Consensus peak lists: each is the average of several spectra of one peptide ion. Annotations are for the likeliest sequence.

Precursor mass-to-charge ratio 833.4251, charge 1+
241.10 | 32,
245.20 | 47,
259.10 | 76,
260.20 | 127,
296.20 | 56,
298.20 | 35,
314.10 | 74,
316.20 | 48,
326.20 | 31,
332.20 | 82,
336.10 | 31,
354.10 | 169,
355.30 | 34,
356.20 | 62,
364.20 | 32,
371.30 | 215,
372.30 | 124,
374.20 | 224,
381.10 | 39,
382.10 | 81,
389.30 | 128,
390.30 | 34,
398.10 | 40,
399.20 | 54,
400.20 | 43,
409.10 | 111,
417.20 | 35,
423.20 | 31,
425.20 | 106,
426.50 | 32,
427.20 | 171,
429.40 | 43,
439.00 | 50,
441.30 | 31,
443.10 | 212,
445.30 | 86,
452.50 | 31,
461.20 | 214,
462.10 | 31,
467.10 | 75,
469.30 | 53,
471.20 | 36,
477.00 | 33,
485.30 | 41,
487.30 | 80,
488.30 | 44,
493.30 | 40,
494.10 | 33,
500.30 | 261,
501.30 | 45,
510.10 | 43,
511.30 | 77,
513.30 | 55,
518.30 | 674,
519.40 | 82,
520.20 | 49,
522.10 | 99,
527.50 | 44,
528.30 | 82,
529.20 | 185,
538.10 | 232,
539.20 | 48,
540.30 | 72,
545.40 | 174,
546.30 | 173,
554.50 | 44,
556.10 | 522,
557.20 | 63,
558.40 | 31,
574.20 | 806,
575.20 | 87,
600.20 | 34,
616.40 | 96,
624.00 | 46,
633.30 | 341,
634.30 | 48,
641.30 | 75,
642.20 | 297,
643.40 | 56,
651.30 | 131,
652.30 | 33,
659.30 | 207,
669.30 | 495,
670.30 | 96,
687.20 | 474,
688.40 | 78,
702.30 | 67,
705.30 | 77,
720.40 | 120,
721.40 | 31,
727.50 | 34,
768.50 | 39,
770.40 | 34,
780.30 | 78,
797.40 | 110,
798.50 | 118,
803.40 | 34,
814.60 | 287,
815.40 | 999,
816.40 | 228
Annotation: y2 (260.20), y3 (389.30), y4 (518.30), y5 (633.30), y6 (720.40), b5 (574.20), b6 (687.20), y4-H2O (500.30), b4-H2O (427.20), b5-H2O (556.10), b6-H2O (669.30), a6 (659.30), prec-H2O (815.40), y3 isotope (390.30), y4-H2O isotope (501.30), y4 isotope (519.40), b5-H2O isotope (557.20), b5 isotope (575.20), y5 isotope (634.30), b6-H2O isotope (670.30), y6 isotope (721.40)
Likeliest peptide: LSDEELK [0.99]
Modifications: none
Chemical formula: C35H60N8O15
Source protein: Protein translocase subunit SecA (secA, P10408)
Protein positions: 38-44
Species: Escherichia coli
Order not shown by the fragments: none

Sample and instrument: Taxon: Escherichia coli. Fragmentation technique: CID. Fragment tolerance: 0.5 m/z.